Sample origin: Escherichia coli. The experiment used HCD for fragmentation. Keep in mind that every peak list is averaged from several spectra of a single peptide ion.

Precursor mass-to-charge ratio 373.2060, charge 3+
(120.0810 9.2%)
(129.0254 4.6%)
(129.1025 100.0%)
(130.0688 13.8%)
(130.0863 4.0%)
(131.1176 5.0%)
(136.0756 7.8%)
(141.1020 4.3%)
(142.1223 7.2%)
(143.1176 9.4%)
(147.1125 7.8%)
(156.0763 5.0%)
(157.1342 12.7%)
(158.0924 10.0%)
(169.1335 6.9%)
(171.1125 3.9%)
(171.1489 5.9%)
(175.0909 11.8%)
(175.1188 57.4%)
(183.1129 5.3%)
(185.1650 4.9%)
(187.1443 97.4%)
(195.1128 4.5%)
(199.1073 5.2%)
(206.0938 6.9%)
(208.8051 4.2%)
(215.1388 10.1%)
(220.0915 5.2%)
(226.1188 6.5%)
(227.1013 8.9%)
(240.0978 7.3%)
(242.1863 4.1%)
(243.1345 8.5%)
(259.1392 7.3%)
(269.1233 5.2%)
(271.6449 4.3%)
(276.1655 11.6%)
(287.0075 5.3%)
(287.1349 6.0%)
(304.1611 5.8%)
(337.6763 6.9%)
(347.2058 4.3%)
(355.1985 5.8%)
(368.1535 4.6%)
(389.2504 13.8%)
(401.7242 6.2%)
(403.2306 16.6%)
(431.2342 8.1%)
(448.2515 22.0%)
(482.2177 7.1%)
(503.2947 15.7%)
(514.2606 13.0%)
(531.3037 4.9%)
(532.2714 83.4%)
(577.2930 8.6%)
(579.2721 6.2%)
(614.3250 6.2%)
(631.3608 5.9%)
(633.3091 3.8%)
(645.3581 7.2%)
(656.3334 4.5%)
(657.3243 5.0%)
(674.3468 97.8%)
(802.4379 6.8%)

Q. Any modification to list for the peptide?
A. The answer is no.

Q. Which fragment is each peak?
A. 175.1188 = y(1)+ | 276.1655 = y(2)+ | 347.2058 = y(3)+ | 448.2515 = y(4)+ | 577.2930 = y(5)+ | 674.3468 = y(6)+ | 337.6763 = y(6)++ | 802.4379 = y(7)+ | 401.7242 = y(7)++ | 158.0924 = y(1)-NH3+ | 259.1392 = y(2)-NH3+ | 656.3334 = y(6)-H2O+ | 657.3243 = y(6)-NH3+ | 175.0909 = a(2)+ | 355.1985 = int(KPE)

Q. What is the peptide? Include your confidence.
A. MALKPETATR
Match confidence: 99%